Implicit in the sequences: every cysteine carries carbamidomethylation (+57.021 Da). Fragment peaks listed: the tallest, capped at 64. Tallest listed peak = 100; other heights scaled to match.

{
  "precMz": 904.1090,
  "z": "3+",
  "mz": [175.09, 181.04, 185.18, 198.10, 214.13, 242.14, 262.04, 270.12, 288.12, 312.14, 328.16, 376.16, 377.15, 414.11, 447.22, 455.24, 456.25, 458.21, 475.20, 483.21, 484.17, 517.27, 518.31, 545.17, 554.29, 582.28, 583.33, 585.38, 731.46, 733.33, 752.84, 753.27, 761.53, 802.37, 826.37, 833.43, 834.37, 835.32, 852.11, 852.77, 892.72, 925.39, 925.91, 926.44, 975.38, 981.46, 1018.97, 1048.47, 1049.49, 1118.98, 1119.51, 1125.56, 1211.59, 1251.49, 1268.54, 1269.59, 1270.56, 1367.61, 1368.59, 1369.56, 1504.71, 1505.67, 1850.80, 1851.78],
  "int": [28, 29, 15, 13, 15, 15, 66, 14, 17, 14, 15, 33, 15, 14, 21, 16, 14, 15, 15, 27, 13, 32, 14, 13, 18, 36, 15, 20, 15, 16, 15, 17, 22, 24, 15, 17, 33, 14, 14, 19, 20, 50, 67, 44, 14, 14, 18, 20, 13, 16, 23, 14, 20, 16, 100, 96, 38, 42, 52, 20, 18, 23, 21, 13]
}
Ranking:
- NM[Oxidation]NVSLSVPTFHVGYTITTDNLDR [high]
Theoretical neutral mass: 2709.3068 Da
Precursor mass error: -0.6 ppm
Intensity explained: 51%
Bonds covered: 16 of 23
Stretches of unproven order: N1-M2, S5-L6, P9-T10, T16-I17, T19-D20, N21-D23
What each peak is: 175.09 y1+, 262.04 b2+, 376.16 b3+, 447.22 a4+, 458.21 b4-NH3+, 475.20 b4+, 517.27 y4+, 518.31 y4+ M+1, 545.17 b5-NH3+, 733.33 y6+, 753.27 y13++, 826.37 y14++, 833.43 a8+, 834.37 y7+, 835.32 y7+ M+1, 925.91 y16++, 975.38 y17++, 1018.97 y18++, 1048.47 y9+, 1049.49 y9+ M+1, 1118.98 y20++, 1211.59 y10+, 1251.49 y11-NH3+, 1268.54 y11+, 1269.59 y11+ M+1, 1367.61 y12+, 1504.71 y13+

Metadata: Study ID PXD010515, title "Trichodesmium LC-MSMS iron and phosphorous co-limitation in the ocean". Sample organism: Trichodesmium erythraeum IMS101. The sample: strain: IMS101. Protease used: trypsin. Tandem mass spectra were obtained on Orbitrap Fusion. Fragments were measured at unit resolution, so match them within 0.5 m/z.